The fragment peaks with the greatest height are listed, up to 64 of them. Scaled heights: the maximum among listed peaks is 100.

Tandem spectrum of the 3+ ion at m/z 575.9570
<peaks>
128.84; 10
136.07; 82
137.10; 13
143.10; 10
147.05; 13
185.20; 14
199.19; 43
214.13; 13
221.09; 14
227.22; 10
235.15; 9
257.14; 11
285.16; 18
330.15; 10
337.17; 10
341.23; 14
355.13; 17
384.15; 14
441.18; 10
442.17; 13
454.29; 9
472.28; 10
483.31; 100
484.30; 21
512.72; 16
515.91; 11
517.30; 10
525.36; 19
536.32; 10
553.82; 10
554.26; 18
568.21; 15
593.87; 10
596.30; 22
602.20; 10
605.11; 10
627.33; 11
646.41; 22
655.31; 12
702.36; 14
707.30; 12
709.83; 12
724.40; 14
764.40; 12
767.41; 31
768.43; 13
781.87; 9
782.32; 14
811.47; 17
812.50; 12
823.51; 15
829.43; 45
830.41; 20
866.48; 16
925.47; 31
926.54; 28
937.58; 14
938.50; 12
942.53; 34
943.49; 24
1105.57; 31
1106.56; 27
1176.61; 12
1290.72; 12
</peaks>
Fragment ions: y1 +K = 147.05; y6 = 627.33; y8 +SD = 829.43; y9 +L = 942.53; y10 +Y = 1105.57; y11 +A = 1176.61; y12 +N = 1290.72; y14^2+ +GA = 709.83; b2 +YG = 221.09; y3-H2O = 257.14; y5-NH3 = 454.29; y7-H2O = 724.40; a4 = 337.17; Imm-Y = 136.07; y8 isotope = 830.41; y9 isotope = 943.49; y10 isotope = 1106.56
Putative peptide: YGSGANAYLSDRPVAGK
Reliability: confident, 99%
Modified residues: none
Chemical formula: C75H116N22O25
Cleavages seen: 9 of 16
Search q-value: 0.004
Protein's organism: Trichodesmium erythraeum
Residues the ladder does not order: Y1-G2, G4-A5, S10-D11, R12-G16

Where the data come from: Biological source: Trichodesmium erythraeum IMS101. Sample details: strain: IMS101. Digested with trypsin. Data acquired on Orbitrap Fusion. Low-resolution MS/MS; allow 0.5 m/z on fragment masses.